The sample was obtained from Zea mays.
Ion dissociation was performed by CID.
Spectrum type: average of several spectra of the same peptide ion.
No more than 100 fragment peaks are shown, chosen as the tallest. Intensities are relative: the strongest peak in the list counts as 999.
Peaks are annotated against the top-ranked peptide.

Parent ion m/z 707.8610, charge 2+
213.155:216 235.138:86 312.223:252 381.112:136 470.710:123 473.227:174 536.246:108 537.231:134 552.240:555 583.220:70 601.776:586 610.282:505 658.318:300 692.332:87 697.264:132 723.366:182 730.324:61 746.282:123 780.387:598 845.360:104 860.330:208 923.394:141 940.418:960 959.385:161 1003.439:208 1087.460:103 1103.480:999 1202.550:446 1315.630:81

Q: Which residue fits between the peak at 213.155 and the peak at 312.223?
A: The spacing of 99.068 matches valine (V), whose residue mass is 99.068.

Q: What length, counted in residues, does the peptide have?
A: Residues: 12.

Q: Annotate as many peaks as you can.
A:
b2: 213.155
b3: 312.223
internal-YC(cam)G: 381.112
y8 2+: 470.710
y4: 473.227
internal-LVYC(cam): 536.246
y9 2+: 552.240
y10 2+: 601.776
y5: 610.282
y11 2+: 658.318
b6: 692.332
y6: 723.366
y7: 780.387
y8-NH3: 923.394
y8: 940.418
y9: 1103.480
y10: 1202.550
y11: 1315.630

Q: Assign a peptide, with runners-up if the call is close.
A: VLVYC(cam)GLHDNPK, 0.99

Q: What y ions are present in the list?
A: y4, y5, y6, y7, y8, y9, y10 and y11.

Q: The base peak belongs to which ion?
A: For m/z 1103.480, the assignment is y9: the last 9 residues (YCGLHDNPK), charge 1+.

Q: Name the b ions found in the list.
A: b2, b3 and b6.